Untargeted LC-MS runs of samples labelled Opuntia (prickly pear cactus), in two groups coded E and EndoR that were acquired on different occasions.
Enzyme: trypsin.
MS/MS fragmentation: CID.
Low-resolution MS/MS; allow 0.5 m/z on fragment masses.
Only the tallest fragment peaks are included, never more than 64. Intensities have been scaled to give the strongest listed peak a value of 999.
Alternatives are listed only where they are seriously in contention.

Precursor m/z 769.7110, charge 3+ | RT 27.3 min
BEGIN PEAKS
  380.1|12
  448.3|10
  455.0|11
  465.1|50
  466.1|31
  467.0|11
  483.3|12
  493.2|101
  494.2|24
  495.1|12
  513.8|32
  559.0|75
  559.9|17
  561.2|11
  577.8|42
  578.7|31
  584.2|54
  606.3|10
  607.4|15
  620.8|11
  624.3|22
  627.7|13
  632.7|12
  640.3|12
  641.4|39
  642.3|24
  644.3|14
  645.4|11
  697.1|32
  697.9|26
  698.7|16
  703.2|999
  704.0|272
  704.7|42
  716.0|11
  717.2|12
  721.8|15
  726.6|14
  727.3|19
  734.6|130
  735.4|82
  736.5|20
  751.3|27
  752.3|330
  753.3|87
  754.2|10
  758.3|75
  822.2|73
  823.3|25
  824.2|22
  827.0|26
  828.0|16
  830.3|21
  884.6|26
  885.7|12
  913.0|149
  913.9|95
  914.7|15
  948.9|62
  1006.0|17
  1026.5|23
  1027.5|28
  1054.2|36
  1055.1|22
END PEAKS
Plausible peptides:
1. EAPNAGDNAPSEKPVGEPVETAK | 99%
Mods: none
Theoretical neutral mass: 2306.1026 Da
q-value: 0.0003
Precursor neutral mass: 2306.111 Da
Assigned peaks:
BEGIN PEAKS
  380.1|12 <?>
  448.3|10 <?>
  455.0|11 <?>
  465.1|50 <?>
  466.1|31 <?>
  467.0|11 <?>
  483.3|12 <?>
  493.2|101 <?>
  494.2|24 <?>
  495.1|12 <?>
  513.8|32 <?>
  559.0|75 <?>
  559.9|17 <?>
  561.2|11 <?>
  577.8|42 <?>
  578.7|31 <?>
  584.2|54 <?>
  606.3|10 <?>
  607.4|15 <?>
  620.8|11 <?>
  624.3|22 <?>
  627.7|13 <?>
  632.7|12 <?>
  640.3|12 <?>
  641.4|39 <b13(2+)>
  642.3|24 <?>
  644.3|14 <?>
  645.4|11 <?>
  697.1|32 <?>
  697.9|26 <?>
  698.7|16 <?>
  703.2|999 <y21(3+)>
  704.0|272 <?>
  704.7|42 <?>
  716.0|11 <?>
  717.2|12 <?>
  721.8|15 <?>
  726.6|14 <?>
  727.3|19 <?>
  734.6|130 <y14(2+)>
  735.4|82 <?>
  736.5|20 <?>
  751.3|27 <b8-18>
  752.3|330 <b8-17>
  753.3|87 <b8-17 M+1>
  754.2|10 <?>
  758.3|75 <?>
  822.2|73 <?>
  823.3|25 <?>
  824.2|22 <?>
  827.0|26 <y16(2+)>
  828.0|16 <?>
  830.3|21 <y8>
  884.6|26 <y17(2+)>
  885.7|12 <?>
  913.0|149 <y18(2+)>
  913.9|95 <?>
  914.7|15 <?>
  948.9|62 <?>
  1006.0|17 <?>
  1026.5|23 <y10>
  1027.5|28 <?>
  1054.2|36 <y21(2+)>
  1055.1|22 <?>
END PEAKS